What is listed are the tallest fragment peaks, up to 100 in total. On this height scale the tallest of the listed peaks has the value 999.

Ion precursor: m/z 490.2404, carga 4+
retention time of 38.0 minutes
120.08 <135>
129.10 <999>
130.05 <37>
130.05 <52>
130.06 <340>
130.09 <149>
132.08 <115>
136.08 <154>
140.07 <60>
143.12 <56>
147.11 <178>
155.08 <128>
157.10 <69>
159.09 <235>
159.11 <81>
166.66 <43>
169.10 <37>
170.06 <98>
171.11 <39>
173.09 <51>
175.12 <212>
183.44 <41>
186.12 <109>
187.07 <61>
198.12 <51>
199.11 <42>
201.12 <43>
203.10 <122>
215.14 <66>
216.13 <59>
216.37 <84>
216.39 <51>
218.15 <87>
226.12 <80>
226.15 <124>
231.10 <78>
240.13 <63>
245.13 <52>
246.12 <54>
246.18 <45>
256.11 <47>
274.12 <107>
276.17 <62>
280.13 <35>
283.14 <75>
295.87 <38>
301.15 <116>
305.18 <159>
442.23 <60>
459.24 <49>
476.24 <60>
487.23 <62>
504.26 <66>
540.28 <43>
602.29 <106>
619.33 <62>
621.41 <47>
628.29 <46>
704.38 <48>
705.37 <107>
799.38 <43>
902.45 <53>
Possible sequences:
1. GKDWQPSKEEGPQWSAK: 0.99
Modified residues: none | Chemical formula: C87H128N24O28 | Error: -0.3 ppm | Explained intensity: 42% | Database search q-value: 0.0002 | Residues the ladder does not order: G1-K2, Q5-S7, K8-W14
Marked peaks:
- 147.11: y1
- 218.15: y2
- 305.18: y3
- 186.12: b2
- 301.15: b3
- 487.23: b4
- 799.38: b7
- 129.10: y1-18
- 130.09: y1-17
- 201.12: y2-17
- 602.29: y5-17
- 169.10: b2-17
- 283.14: b3-18
- 459.24: a4
- 442.23: internal PSKE
- 628.29: internal PSKEEG
- 159.09: Imm-W

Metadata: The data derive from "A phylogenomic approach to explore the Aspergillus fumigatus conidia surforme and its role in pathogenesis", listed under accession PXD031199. Enzyme used for proteolysis: trypsin. MS/MS acquired on Q Exactive HF.